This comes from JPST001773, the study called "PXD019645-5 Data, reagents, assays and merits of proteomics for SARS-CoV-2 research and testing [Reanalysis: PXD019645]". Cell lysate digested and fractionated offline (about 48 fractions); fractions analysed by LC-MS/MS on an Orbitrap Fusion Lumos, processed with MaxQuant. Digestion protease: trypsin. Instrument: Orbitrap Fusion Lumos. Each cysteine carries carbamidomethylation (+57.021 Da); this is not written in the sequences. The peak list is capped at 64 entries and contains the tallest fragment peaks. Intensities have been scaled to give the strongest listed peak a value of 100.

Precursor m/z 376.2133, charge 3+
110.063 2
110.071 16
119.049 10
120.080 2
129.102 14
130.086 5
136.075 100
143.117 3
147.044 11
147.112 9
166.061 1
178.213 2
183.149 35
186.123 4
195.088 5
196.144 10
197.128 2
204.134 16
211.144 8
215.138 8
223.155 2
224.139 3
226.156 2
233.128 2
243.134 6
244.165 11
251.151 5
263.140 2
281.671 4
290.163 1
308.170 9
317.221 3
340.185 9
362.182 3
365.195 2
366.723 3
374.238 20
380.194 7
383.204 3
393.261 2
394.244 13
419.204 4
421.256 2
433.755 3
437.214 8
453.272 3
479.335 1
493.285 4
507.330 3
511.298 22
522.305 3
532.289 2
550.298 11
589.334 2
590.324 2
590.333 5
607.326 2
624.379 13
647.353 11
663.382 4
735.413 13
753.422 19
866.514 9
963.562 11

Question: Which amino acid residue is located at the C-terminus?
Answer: K (lysine).

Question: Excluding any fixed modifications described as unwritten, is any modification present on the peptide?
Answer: The answer is no.

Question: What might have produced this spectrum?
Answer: YPIELHGIGK (99%)

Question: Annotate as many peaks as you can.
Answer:
110.07	immonium H
129.10	y1-18
130.09	y1-17
136.08	immonium Y
147.11	y1
183.15	internal-PI-28
186.12	y2-18
195.09	internal-HG
204.13	y2
211.14	internal-PI
215.14	internal-IE-28
223.16	internal-LH-28
233.13	a2
243.13	internal-IE
251.15	internal-LH
308.17	internal-LHG
317.22	y3
340.19	internal-PIE
362.18	internal-ELH-18
365.20	internal-HGIG
374.24	y4
380.19	internal-ELH
421.26	internal-LHGI
433.76	y8(2+)
437.21	internal-ELHG
453.27	internal-PIEL
511.30	y5
590.32	internal-PIELH
624.38	y6
647.35	internal-PIELHG
735.41	y7-18
753.42	y7
866.51	y8
963.56	y9